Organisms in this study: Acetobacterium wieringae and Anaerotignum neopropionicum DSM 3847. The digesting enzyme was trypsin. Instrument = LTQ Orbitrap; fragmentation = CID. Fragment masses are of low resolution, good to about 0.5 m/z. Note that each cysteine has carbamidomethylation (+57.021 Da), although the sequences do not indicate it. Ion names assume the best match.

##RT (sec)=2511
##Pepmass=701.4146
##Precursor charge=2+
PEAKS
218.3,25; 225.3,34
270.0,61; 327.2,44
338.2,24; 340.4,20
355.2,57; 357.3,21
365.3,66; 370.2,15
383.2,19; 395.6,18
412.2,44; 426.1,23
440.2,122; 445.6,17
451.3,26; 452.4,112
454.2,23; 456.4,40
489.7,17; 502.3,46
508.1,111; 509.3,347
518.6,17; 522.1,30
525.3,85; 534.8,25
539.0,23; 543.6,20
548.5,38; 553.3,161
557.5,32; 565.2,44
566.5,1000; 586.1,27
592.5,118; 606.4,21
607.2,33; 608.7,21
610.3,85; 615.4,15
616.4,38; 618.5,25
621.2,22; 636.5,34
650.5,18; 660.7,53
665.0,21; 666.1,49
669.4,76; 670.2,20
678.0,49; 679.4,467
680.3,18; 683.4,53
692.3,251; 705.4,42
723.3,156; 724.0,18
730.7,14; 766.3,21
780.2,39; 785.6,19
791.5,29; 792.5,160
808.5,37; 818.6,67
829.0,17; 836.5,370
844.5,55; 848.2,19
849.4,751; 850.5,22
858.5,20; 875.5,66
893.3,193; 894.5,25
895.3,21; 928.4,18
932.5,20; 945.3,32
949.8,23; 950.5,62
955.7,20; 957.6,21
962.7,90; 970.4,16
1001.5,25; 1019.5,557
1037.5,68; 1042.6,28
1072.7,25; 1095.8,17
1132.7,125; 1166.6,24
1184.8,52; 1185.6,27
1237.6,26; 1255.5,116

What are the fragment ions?
y2 at 218.3; y4 at 452.4; y5 at 509.3; y7 at 679.4; y8 at 792.5; y9 at 849.4; y10 at 962.7; y11 at 1019.5; y12 at 1132.7; b3 at 270.0; b5 at 440.2; b6 at 553.3; b7 at 610.3; b8 at 723.3; b9 at 836.5; b10 at 893.3; b11 at 950.5; b12 at 1037.5; b13 at 1184.8; b14 at 1255.5; y11-H2O at 1001.5; b7-H2O at 592.5; b8-H2O at 705.4; b9-H2O at 818.6; b10-H2O at 875.5; b13-H2O at 1166.6; b14-H2O at 1237.6; a4 at 355.2; a5 at 412.2; a6 at 525.3; y6 or y12++ at 566.5; precursor-H2O++ at 692.3; y7 iso1 at 680.3; y9 iso1 at 850.5; b13 iso1 at 1185.6

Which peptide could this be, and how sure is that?
IGVIGLGLIGGSM(ox)AK
Confidence: confident, 99%

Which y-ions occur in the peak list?
y2, y4, y5, y7, y8, y9, y10, y11 and y12.

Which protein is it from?
Prephenate dehydrogenase (CLNEO_13270, A0A136WFL9, Anaerotignum neopropionicum), residues 3 to 17.